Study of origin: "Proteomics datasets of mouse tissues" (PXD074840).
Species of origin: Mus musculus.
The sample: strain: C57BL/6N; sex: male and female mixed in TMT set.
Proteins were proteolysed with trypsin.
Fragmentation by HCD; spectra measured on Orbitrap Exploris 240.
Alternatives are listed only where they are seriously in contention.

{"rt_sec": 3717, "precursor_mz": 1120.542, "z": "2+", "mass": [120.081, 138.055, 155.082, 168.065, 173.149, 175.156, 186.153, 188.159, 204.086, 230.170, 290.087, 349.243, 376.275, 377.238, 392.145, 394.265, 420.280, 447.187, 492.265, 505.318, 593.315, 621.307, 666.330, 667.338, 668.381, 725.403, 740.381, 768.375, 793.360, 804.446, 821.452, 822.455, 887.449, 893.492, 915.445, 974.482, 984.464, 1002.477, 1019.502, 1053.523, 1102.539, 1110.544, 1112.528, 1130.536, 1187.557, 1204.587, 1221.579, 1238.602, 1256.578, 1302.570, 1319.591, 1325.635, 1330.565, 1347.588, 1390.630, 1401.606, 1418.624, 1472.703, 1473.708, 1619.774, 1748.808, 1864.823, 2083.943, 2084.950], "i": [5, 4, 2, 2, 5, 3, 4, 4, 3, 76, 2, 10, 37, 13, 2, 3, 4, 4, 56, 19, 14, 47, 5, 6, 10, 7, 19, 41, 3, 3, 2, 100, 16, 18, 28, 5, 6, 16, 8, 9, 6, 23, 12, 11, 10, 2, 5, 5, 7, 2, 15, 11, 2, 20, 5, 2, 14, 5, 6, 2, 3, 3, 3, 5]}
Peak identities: 376.275 [y1 +K(+229.16)], 505.318 [y2 +E], 668.381 [y3 +Y], 725.403 [y4 +G], 822.455 [y5 +P], 893.492 [y6 +A], 1053.523 [y7 +C(+57.02)], 1110.544 [y8 +G], 1238.602 [y9 +Q], 1325.635 [y10 +S], 1472.703 [y11 +F], 1619.774 [y12 +F], 1748.808 [y13 +E], 377.238 [b1 +(+229.16)-F], 492.265 [b2 +D], 621.307 [b3 +E], 768.375 [b4 +F], 915.445 [b5 +F], 1002.477 [b6 +S], 1130.536 [b7 +Q], 1187.557 [b8 +G], 1347.588 [b9 +C(+57.02)], 1418.624 [b10 +A], 804.446 [y5-18], 1221.579 [y9-17], 984.464 [b6-18], 1112.528 [b7-18], 1330.565 [b9-17], 1401.606 [b10-17], 349.243 [a1], 593.315 [a3], 740.381 [a4], 887.449 [a5], 974.482 [a6], 1102.539 [a7], 1319.591 [a9], 1390.630 [a10], 155.082 [int PG], 392.145 [int DEF], 447.187 [int PGYE], 120.081 [imm F], 230.170 [tag ion], 1473.708 [y11 13C]
ID: (+229.16)-FDEFFSQGC(+57.02)APGYEK(+229.16) (confident, 99%)
Elemental formula: C97[13C]8H148N20[15N]2O30S
Calculated monoisotopic mass: 2239.0662 Da
Explained intensity: 90%
Bond coverage: 14 of 14
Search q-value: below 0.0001
Residues whose order the peaks leave open: none